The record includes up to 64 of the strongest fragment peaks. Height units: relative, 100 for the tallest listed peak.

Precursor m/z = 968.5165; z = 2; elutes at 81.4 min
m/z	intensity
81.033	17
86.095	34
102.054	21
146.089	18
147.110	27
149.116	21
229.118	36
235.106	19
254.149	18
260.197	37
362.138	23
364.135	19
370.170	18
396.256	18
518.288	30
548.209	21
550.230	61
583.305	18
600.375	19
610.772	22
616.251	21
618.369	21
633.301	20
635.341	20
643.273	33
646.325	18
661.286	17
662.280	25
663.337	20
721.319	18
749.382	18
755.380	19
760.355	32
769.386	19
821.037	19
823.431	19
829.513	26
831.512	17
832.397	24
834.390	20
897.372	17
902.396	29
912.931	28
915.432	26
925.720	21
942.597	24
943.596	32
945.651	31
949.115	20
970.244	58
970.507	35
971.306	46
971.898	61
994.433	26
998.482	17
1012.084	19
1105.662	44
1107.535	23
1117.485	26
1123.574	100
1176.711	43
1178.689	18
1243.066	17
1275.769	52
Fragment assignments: y12+ 1275.77; y10+ 1105.66; y2+ 260.20; L/I immonium 86.10; b6-H2O+ 643.27; b7+ 760.36; y8+ 829.51; y9+ 942.60; b3+ 362.14; b10+ 1107.54; E immonium 102.05; b6+ 661.29
Putative peptide: TEMDALVAYLQVLGTAIK
Confidence in the match: favoured, 75%
Lower-ranked matches: something unlisted (outside chance, 25%)
Neutral mass: 1935.018 Da

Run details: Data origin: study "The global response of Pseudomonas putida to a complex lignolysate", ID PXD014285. The sample comes from Pseudomonas putida KT2440. Sample conditions: strain: KT2440; material: cell pellet; time: 10 hours. Enzyme: trypsin. What were the spectra measured on? 6550 iFunnel Q-TOF LC/MS.